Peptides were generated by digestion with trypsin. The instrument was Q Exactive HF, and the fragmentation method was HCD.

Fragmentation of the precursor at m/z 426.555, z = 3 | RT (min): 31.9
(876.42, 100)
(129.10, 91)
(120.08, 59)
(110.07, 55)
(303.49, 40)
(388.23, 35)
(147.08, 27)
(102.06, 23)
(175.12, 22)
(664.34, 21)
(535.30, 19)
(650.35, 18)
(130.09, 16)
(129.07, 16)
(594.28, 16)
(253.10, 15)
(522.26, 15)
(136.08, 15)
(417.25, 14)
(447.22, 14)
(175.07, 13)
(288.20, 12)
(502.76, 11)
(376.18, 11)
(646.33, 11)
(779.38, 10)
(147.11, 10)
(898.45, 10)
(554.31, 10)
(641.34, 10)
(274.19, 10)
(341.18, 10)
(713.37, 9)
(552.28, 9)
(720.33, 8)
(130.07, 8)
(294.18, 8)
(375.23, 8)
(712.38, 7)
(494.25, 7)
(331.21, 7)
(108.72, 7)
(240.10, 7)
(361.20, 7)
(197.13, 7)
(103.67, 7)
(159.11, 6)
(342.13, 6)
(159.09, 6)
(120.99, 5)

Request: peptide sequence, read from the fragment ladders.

For the precursor at m/z 426.555 in charge state 3+, the neutral mass is 1276.643 Da.

y ions: C-terminus first, starting mass water plus a proton (19.018):
y1 175.12: +156.10 = R
y2 274.19: +99.07 = V
y3 388.23: +114.04 = N
y4 535.30: +147.07 = F
y5 664.34: +129.04 = E
y6 779.38: +115.04 = D
y7 876.42: +97.04 = P
Intact peptide (MH+) less the final y ion: 401.23 = a gap, left open

The steps fix (401.23 Da)PDEFNVR, where a mass stands for residues that they leave open.

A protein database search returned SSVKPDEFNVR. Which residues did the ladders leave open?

401.23 Da is SSVK, whose residues add up to 401.227.
Peptide mass: 1276.641 Da (calculated).

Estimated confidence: 99%
Identified fragments:
ion	m/z
y7	876.42
immonium F	120.08
y3	388.23
a2	147.08
immonium E	102.06
y1	175.12
y5	664.34
y4	535.30
b2	175.07
y8++	502.76
y5-H2O	646.33
y6	779.38
y2	274.19
b10++	552.28
y8-NH3++	494.25